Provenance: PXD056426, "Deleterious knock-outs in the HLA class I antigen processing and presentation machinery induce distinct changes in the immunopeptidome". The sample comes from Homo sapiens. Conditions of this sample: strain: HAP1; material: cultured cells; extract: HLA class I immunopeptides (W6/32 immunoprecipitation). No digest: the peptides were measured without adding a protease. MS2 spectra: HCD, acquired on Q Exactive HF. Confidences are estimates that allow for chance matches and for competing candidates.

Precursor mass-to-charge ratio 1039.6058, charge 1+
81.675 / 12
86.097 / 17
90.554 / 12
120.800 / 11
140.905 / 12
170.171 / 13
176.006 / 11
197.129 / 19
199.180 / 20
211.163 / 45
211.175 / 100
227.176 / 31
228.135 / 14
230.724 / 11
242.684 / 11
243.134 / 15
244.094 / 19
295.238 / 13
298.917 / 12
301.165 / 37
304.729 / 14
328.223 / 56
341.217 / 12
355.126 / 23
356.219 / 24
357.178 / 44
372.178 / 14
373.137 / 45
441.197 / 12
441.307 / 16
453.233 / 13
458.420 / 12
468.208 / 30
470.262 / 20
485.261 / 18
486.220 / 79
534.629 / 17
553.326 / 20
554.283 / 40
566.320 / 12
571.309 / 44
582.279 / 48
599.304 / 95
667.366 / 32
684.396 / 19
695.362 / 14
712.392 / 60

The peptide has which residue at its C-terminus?
It is leucine or isoleucine (L/I).

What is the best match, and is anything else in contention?
ILEENIPVL - almost certain

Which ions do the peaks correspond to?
{"b(5)": 599.304, "internal LEEN": 486.220, "b(6)": 712.392, "y(3)": 328.223, "b(5)-NH3": 582.279, "internal EEN": 373.137, "a(5)": 571.309, "internal ENI": 357.178, "y(6)-NH3": 667.366, "b(2)": 227.176, "b(3)": 356.219, "internal EEN-H2O": 355.126, "a(2)": 199.180, "y(6)": 684.396, "b(4)": 485.261, "imm. L/I": 86.097, "y(4)": 441.307, "b(6)-NH3": 695.362, "internal LEE": 372.178}

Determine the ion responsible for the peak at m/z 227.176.
Peak at m/z 227.176, assigned b(2): the first 2 residues (IL), charge 1+.

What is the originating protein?
Breast carcinoma-amplified sequence 4 (BCAS4, Q8TDM0), residues 92 to 100.